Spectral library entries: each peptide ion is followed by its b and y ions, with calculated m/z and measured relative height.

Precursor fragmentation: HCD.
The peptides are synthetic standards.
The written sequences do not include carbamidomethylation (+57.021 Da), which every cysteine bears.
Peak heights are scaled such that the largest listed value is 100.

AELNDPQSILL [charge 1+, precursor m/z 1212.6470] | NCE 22
543.2409   4 b5+
640.2937   1 b6+
670.4134   49 y6+
768.3522   17 b7+
785.4404   7 y7+
855.3843   18 b8+
899.4833   3 y8+
968.4683   100 b9+
1012.5673   5 y9+
1081.5524   59 b10+

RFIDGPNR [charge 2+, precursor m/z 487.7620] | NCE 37
175.1190   59 y1+
304.1768   4 b2+
386.2146   2 y3+
400.7061   3 b7++
417.2609   7 b3+
443.2361   100 y4+
532.2878   65 b4+
558.2631   9 y5+
589.3093   28 b5+
686.3621   2 b6+
800.4050   13 b7+
818.4155   30 y7+

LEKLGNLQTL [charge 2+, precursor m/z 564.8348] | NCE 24
132.1019   13 y1+
233.1496   100 y2+
243.1339   47 b2+
361.2082   14 y3+
371.2289   12 b3+
384.7343   3 b7++
443.7715   3 y8++
448.7636   23 b8++
474.2922   5 y4+
484.3130   14 b4+
499.2875   41 b9++
508.2928   3 y9++
541.3344   7 b5+
588.3351   2 y5+
645.3566   4 y6+
655.3774   12 b6+
758.4407   10 y7+
768.4614   14 b7+
886.5356   33 y8+
896.5200   36 b8+
997.5677   6 b9+
1015.5782   8 y9+

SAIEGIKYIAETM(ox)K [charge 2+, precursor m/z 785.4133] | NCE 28
147.1128   31 y1+
159.0764   18 b2+
272.1605   53 b3+
294.1482   41 y2+
395.1959   64 y3+
401.2031   27 b4+
458.2245   76 b5+
500.2626   5 y8++
523.7977   3 b10++
524.2385   24 y4+
556.8046   4 y9++
571.3086   48 b6+
585.3154   29 y10++
595.2756   50 y5+
638.8428   5 b12++
649.8367   56 y11++
699.4036   9 b7+
706.3787   100 y12++
708.3597   34 y6+
712.3605   5 b13++
741.8973   11 y13++
862.4669   34 b8+
871.4230   84 y7+
975.5510   41 b9+
999.5179   89 y8+
1046.5880   25 b10+
1112.6021   18 y9+
1169.6234   57 y10+
1175.6306   35 b11+
1276.6783   19 b12+
1298.6660   38 y11+
1411.7501   5 y12+
1423.7137   9 b13+

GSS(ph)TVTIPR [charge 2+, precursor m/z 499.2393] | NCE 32
145.0608   4 b2+
175.1190   7 y1+
272.1717   34 y2+
293.1896   3 y5++
312.0591   2 b3+
385.2558   15 y3+
486.3035   100 y4+
585.3719   32 y5+
686.4196   16 y6+
853.4179   1 y7+